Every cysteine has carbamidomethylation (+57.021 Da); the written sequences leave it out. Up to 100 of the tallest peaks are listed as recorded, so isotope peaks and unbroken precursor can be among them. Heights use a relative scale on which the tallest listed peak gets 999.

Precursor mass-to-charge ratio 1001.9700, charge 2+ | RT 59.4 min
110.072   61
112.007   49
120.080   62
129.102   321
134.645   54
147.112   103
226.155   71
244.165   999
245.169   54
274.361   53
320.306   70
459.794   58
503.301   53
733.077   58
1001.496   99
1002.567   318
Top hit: KPVMVIGTCTCHTNCPK
Est. probability: 60%
Observed mass: 2001.925 Da
Fragment assignments: H immonium 110.072, y1-H2O 129.102, y1 147.112, b2 226.155, y2 244.165, y2 iso1 245.169

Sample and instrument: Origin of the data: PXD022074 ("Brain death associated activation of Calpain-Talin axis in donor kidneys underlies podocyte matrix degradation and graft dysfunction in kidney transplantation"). The sample was taken from Homo sapiens. Recorded for this sample: run type: fraction series; material: kidney cortex biopsy, pooled; fraction: gel slice 11. enzyme=trypsin. Tandem mass spectra were obtained on Q Exactive HF.